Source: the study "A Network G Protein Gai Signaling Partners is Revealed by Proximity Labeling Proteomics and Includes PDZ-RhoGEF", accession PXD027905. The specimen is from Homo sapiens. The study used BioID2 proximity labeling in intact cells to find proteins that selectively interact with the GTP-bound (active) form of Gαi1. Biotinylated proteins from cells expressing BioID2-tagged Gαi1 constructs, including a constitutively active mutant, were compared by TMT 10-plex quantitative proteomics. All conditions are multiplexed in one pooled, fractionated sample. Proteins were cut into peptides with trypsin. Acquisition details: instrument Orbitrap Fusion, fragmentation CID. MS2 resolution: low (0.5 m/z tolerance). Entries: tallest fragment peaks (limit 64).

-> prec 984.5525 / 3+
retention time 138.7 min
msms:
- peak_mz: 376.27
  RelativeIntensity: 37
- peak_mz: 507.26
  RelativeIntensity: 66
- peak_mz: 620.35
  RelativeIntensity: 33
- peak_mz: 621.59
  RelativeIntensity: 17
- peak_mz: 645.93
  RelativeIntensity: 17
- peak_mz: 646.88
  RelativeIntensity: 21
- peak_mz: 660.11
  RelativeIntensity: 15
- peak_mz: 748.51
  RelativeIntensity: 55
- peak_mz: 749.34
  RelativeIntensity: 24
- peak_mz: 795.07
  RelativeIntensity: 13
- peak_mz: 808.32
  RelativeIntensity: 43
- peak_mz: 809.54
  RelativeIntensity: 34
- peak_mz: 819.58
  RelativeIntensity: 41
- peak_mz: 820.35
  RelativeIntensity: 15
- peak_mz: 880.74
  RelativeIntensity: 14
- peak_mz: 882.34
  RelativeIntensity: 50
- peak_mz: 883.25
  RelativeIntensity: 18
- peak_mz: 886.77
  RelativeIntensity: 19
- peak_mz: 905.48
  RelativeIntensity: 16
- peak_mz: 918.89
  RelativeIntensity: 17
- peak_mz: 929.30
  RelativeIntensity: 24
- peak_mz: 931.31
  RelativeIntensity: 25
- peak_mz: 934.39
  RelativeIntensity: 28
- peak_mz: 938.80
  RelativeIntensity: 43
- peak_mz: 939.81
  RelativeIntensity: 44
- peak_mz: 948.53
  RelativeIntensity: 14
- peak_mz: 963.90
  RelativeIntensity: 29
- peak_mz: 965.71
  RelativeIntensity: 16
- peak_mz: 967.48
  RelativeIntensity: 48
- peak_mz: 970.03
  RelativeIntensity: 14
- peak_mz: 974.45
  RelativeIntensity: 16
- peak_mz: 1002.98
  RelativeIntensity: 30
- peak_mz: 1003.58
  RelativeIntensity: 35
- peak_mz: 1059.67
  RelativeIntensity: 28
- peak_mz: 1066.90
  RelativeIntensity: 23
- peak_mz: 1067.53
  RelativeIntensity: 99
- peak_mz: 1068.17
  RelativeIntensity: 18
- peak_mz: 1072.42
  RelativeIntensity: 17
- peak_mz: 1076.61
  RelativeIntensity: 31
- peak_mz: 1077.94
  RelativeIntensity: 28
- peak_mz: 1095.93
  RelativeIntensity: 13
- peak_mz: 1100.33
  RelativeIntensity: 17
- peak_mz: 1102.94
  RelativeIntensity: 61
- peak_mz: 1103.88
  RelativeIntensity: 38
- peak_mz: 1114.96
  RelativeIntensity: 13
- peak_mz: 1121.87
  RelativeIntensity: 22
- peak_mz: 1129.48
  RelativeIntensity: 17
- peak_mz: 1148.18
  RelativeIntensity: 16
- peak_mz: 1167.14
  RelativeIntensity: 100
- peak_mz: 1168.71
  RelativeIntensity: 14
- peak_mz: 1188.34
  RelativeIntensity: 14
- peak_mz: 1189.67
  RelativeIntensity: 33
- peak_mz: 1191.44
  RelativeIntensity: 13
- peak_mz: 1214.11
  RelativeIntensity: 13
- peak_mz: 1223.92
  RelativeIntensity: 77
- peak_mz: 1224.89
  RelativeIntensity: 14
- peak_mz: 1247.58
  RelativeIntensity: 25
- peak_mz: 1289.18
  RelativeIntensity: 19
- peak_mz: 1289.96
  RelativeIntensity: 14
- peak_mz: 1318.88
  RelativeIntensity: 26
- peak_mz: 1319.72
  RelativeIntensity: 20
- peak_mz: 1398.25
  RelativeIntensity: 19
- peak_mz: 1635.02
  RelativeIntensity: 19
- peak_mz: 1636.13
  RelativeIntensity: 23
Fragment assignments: 376.27: y1; 507.26: y2; 620.35: y3; 748.51: y4; 819.58: y5; 948.53: y6; 1076.61: y7; 1189.67: y8; 660.11: b8 2+; 808.32: b11 2+; 882.34: b12 2+; 938.80: b13 2+; 1002.98: b14 2+; 1102.94: b16 2+; 1289.18: b19 2+; 1059.67: y7-NH3; 749.34: y4 iso1
Likeliest peptide: [TMT6plex]-TLK[TMT6plex]PGTMMPEAFLQEAQIMK[TMT6plex]
Assignment confidence: 99%
Mods: a TMT 6/10/11-plex tag on the N-terminus, a TMT 6/10/11-plex tag on K3 and a TMT 6/10/11-plex tag on K20; Molecular formula: C124[13C]12H226N27[15N]3O35S3; Calculated mass: 2950.6303 Da; Mass error: +1.8 ppm; Share of listed intensity explained: 34%; Bond coverage: 10 of 19; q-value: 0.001; Organism: Homo sapiens; Measured neutral mass: 2950.636 Da; Order not shown by the fragments: T1-M8, P9-A11